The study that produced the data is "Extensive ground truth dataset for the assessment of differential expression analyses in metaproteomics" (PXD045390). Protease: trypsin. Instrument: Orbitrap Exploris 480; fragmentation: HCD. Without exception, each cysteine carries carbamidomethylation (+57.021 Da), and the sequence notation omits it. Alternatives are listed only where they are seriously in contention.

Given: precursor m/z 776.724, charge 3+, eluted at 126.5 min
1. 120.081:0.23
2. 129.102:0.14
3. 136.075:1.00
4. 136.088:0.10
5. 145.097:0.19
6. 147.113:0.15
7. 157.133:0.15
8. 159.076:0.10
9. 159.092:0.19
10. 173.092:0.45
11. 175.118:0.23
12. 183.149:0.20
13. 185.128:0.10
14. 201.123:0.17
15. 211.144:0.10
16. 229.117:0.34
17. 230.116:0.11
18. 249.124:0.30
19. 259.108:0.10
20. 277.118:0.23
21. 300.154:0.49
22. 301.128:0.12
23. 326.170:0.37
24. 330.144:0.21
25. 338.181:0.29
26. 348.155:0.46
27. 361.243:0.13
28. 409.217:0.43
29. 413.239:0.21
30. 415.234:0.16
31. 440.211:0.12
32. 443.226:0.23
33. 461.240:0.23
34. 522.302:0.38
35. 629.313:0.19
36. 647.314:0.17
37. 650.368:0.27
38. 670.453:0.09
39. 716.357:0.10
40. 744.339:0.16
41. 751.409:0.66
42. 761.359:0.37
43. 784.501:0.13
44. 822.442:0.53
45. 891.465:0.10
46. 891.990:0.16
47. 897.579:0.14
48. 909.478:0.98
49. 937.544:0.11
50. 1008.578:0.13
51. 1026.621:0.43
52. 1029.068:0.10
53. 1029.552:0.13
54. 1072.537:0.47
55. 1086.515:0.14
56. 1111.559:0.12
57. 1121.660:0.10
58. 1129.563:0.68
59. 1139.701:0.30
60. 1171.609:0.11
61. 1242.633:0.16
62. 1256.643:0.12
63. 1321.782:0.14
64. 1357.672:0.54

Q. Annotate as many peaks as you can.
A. {"175.12": "y1+ +R", "338.18": "y2+ +Y", "409.22": "y3+ +A", "522.30": "y4+ +I", "650.37": "y5+ +Q", "751.41": "y6+ +T", "822.44": "y7+ +A", "909.48": "y8+ +S", "1072.54": "y9+ +Y", "1129.56": "y10+ +G", "1242.63": "y11+ +L", "1357.67": "y12+ +D", "277.12": "b2+ +EF", "348.16": "b3+ +A", "461.24": "b4+ +I", "647.31": "b5+ +W", "761.36": "b6+ +N", "1086.52": "b9+ +PID", "1256.64": "b11+ +LG", "891.47": "y8-H2O+", "1111.56": "y10-H2O+", "259.11": "b2-H2O+", "330.14": "b3-H2O+", "443.23": "b4-H2O+", "629.31": "b5-H2O+", "744.34": "b6-NH3+", "249.12": "a2+", "145.10": "int(AT-CO)", "157.13": "int(AI-CO)", "159.08": "int(SA)", "173.09": "int(AT)", "183.15": "int(PI-CO)", "185.13": "int(AI)", "201.12": "int(ID-CO)", "211.14": "int(PI)", "229.12": "int(ID)", "301.13": "int(WN)", "326.17": "int(PID)", "440.21": "int(NPID)", "120.08": "immonium F", "136.08": "immonium Y", "159.09": "immonium W"}

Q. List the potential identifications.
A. EFAIWNPIDLGYSATQIAYR
Match probability: 0.99
Could also be: nothing close

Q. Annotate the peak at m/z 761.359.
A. Ion b6+ is the peak at m/z 761.359: the first 6 residues (EFAIWN), charge 1+.

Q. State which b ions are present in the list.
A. b2, b3, b4, b5, b6, b9 and b11.

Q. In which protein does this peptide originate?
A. Rhamnose periplasmic binding protein (rhaS, Q1M5X3, Rhizobium johnstonii), residues 271 to 290; it is shared, with other genes numbering 5.